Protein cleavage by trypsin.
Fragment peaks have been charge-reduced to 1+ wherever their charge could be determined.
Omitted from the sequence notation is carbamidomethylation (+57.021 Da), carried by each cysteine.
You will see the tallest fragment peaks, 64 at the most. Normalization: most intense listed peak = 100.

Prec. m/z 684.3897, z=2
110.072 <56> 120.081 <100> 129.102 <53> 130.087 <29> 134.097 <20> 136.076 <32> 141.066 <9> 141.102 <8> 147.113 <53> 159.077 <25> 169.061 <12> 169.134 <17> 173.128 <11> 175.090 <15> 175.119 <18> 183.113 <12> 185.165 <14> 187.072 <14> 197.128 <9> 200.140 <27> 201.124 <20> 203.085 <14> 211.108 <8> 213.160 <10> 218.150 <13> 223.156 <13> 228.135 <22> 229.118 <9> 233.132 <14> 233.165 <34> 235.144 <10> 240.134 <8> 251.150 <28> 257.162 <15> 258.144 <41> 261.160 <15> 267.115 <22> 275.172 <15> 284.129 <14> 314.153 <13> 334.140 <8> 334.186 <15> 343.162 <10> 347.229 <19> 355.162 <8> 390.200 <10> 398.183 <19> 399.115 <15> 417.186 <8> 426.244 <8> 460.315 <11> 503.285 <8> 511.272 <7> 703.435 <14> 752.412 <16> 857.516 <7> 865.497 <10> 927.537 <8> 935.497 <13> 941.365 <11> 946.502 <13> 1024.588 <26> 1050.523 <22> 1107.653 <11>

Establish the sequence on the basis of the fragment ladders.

Precursor record: m/z 684.3897 | charge 2+ | neutral mass 1366.765 Da.

Reading from the C-terminal end, the y series starts at water plus a proton (19.018):
y1 147.113: +128.095 = K
y2 275.172: +128.059 = Q
y3 390.200: +115.028 = D
y4 503.285: +113.085 = L/I
y 857.516: +354.231 = a stretch that the mass alone does not identify
y 1107.653: +250.137 = tentatively H + L/I, order unknown
What is left from the last y ion to MH+: 260.12 = tentatively L/I + M(+15.99), or P + Y, order unknown

Starting from a proton (1.007), the b series reads from the N-terminus:
b 398.183: +397.176 = a stretch that the mass alone does not identify
b 511.272: +113.089 = L/I
b 752.412: +241.140 = tentatively L/I + Q, order unknown
b 865.497: +113.085 = L/I

Given the precursor mass, the b ion at 398.183 and the y ion at 1107.653 break bonds that are 137.06 apart: H

Result: [gap 260.12]HL[gap 241.140]LLDQK, incomplete where a mass is shown. Mass does not tell L from I, so L stands for either.

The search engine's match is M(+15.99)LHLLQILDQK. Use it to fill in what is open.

Gap 260.12 -> M(+15.99)L (260.119)
Gap 241.140 -> LQ (241.143)
Whole peptide: calculated 1366.764 Da, measured 1366.765.

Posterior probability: 99%
Peak identities: 147.11 y1; 275.17 y2; 390.20 y3; 503.29 y4; 857.52 y7; 1107.65 y9; 398.18 b3; 511.27 b4; 752.41 b6; 865.50 b7; 129.10 y1-H2O; 130.09 y1-NH3; 257.16 y2-H2O; 258.14 y2-NH3; 197.13 b2-CH4SO; 334.19 b3-CH4SO; 233.13 a2; 110.07 imm. H